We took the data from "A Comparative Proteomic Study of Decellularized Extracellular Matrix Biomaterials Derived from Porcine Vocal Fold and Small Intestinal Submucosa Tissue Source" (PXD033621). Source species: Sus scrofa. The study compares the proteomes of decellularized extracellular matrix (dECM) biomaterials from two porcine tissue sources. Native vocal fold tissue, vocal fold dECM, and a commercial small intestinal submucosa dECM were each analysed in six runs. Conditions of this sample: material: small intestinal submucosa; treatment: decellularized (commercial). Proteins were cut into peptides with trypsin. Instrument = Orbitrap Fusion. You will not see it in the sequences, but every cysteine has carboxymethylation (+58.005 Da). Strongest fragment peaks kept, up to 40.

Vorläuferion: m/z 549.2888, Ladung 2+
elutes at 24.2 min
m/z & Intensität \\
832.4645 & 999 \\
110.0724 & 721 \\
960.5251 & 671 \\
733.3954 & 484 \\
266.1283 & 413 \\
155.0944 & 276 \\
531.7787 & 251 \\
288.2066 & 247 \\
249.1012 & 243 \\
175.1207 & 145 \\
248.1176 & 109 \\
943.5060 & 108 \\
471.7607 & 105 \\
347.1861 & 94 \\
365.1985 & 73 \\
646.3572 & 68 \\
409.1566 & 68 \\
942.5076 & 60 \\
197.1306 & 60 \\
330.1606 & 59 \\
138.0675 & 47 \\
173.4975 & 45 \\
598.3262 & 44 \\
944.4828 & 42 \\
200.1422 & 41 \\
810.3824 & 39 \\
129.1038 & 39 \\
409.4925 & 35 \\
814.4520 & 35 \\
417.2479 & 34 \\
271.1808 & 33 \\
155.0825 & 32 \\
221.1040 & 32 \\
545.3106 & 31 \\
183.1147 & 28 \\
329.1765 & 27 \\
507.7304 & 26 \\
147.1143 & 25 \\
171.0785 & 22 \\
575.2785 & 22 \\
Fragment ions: 175.1207 is y1; 288.2066 is y2; 417.2479 is y3; 545.3106 is y4; 646.3572 is y5; 733.3954 is y6; 832.4645 is y7; 960.5251 is y8; 266.1283 is b2; 365.1985 is b3; 810.3824 is b7; 271.1808 is y2-NH3; 814.4520 is y7-H2O; 942.5076 is y8-H2O; 943.5060 is y8-NH3; 471.7607 is y8-H2O 2+; 248.1176 is b2-H2O; 249.1012 is b2-NH3; 347.1861 is b3-H2O; 110.0724 is Imm-H
Sequences that fit:
1. HQVSTQEIR	0.99
Chemical formula: C45H76N16O16
Calculated mass: 1096.5625 Da
Precursor mass error: +0.5 ppm
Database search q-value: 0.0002
Precursor neutral mass: 1096.563 Da